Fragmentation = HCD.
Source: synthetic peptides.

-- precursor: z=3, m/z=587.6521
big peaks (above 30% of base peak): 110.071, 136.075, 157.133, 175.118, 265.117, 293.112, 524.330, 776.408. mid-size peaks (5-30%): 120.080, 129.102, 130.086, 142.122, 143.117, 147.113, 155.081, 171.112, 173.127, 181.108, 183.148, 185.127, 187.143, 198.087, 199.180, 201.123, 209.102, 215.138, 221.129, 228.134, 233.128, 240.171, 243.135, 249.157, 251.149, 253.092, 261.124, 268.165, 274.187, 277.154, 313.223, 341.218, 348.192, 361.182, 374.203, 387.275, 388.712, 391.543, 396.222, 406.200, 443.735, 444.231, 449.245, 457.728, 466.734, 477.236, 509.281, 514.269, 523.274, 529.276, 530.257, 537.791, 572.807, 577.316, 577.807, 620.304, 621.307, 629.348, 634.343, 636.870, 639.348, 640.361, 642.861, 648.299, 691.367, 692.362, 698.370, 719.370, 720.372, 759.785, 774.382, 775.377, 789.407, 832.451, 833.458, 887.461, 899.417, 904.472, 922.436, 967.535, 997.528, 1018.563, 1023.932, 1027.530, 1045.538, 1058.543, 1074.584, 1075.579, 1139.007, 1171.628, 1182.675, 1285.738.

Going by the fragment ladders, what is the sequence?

Taking the precursor at m/z 587.6521 with its charge of 3+, we get a neutral mass of 1759.934 Da.

The y series is read from the C-terminus and starts from water plus a proton (19.018):
y1 175.118: +156.100 = R
y2 274.187: +99.069 = V
y3 387.275: +113.088 = L/I
y4 524.330: +137.055 = H
y5 639.348: +115.018 = D
y6 776.408: +137.060 = H
y7 904.472: +128.064 = Q
y9 1074.584: +170.112 = possibly A + V, or G + L/I
y10 1171.628: +97.044 = P
MH+ - last y ion: 589.31 = a gap of unknown composition

b ladder, starting at 1.007 for a proton, read from the N-terminus:
b2 185.127: +184.120 = possibly A + L/I
b3 348.192: +163.065 = Y
b4 477.236: +129.044 = E

b 477.236 plus y 1171.628 differs from the neutral mass plus two protons by 113.09 = L/I

These singly charged ions give only part of the sequence: [184.120]YELP[170.112]QHDHLVR. L = Leu or Ile.

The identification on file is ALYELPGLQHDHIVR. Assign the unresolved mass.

AL accounts for the 184.120 gap (calc. 184.121).
GL accounts for the 170.112 gap (calc. 170.106).
The whole peptide comes to 1759.937 Da, against 1759.934 measured.

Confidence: 99%
Peak identities: y1 = 175.118; y2 = 274.187; y3 = 387.275; y4 = 524.330; y5 = 639.348; y6 = 776.408; y6^2 = 388.712; y7 = 904.472; y8^2 = 509.281; y9 = 1074.584; y9^2 = 537.791; y10 = 1171.628; y11^2 = 642.861; b2 = 185.127; b3 = 348.192; b4 = 477.236; y7-NH3 = 887.461; y7-H2O^2 = 443.735; y7-NH3^2 = 444.231; y9-NH3^2 = 529.276; y10-H2O^2 = 577.316; y10-NH3^2 = 577.807; y11-NH3^2 = 634.343; y12-H2O^2 = 698.370; b9-H2O = 967.535; a2 = 157.133; internal GL-CO = 143.117; internal PG = 155.081; internal GL = 171.112; internal EL-CO = 215.138; internal EL = 243.135; internal LY-CO = 249.157; internal HI = 251.149; internal HD = 253.092; internal YE-CO = 265.117; internal LPG = 268.165; internal LY = 277.154; internal YE = 293.112; internal PGLQ = 396.222; internal LYE = 406.200; immonium H = 110.071; immonium Y = 136.075; y9 iso1 = 1075.579